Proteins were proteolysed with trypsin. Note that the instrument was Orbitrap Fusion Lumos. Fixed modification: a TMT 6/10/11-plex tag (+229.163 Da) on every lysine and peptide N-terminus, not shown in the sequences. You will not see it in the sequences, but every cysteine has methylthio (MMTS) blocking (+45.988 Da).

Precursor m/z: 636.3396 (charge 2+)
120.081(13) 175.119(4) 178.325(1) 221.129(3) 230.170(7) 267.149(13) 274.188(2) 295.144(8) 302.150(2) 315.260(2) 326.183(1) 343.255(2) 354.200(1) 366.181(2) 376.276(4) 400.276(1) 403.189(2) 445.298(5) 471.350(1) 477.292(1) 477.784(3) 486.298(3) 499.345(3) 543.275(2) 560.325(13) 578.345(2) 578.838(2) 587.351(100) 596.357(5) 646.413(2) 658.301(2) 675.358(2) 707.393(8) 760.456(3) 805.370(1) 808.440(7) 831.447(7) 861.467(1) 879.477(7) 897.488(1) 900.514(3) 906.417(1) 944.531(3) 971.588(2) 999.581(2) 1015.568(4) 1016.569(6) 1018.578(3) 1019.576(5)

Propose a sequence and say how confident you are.
IGVFNAS[+79.9663]VR
Conf.: 0.99

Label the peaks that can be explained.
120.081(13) [F immonium] 175.119(4) [y1] 178.325(1) [n/a] 221.129(3) [n/a] 230.170(7) [tag ion] 267.149(13) [n/a] 274.188(2) [y2] 295.144(8) [n/a] 302.150(2) [n/a] 315.260(2) [a1] 326.183(1) [n/a] 343.255(2) [b1] 354.200(1) [n/a] 366.181(2) [n/a] 376.276(4) [n/a] 400.276(1) [b2] 403.189(2) [n/a] 445.298(5) [n/a] 471.350(1) [a3] 477.292(1) [n/a] 477.784(3) [n/a] 486.298(3) [n/a] 499.345(3) [b3] 543.275(2) [n/a] 560.325(13) [n/a] 578.345(2) [n/a] 578.838(2) [n/a] 587.351(100) [precursor-H3PO4^2+] 596.357(5) [n/a] 646.413(2) [b4] 658.301(2) [n/a] 675.358(2) [y6-H3PO4] 707.393(8) [n/a] 760.456(3) [b5] 805.370(1) [n/a] 808.440(7) [n/a] 831.447(7) [y8-H3PO4] 861.467(1) [n/a] 879.477(7) [n/a] 897.488(1) [n/a] 900.514(3) [b7-H3PO4] 906.417(1) [n/a] 944.531(3) [n/a] 971.588(2) [n/a] 999.581(2) [b8-H3PO4] 1015.568(4) [n/a] 1016.569(6) [n/a] 1018.578(3) [n/a] 1019.576(5) [n/a]

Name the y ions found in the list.
y1 and y2.

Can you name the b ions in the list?
b1, b2, b3, b4 and b5.